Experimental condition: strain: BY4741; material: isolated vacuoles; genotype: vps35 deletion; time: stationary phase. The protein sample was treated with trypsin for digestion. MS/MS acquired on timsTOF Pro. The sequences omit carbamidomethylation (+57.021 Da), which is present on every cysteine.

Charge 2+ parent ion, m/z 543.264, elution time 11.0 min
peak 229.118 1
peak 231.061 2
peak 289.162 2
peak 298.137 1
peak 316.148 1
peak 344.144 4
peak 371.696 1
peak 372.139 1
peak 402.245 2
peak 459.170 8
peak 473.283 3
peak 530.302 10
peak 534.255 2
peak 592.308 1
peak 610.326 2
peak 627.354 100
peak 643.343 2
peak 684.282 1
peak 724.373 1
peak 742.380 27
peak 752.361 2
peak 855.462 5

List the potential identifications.
DDIDPGAINR
Match confidence: 0.99

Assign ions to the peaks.
627.35 → y6
742.38 → y7
530.30 → y5
459.17 → b4
855.46 → y8
344.14 → b3
473.28 → y4
610.33 → y6-NH3
402.25 → y3
289.16 → y2
231.06 → b2
534.26 → precursor-H2O++
371.70 → y7++
229.12 → internal DI
316.15 → a3
724.37 → y7-H2O
684.28 → b7

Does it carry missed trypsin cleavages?
Missed sites: 0.

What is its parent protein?
Phospholipid-transporting ATPase DNF1 (DNF1, P32660), residues 154 to 163.

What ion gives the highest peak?
It is y6 at m/z 627.354: the last 6 residues (PGAINR), charge 1+.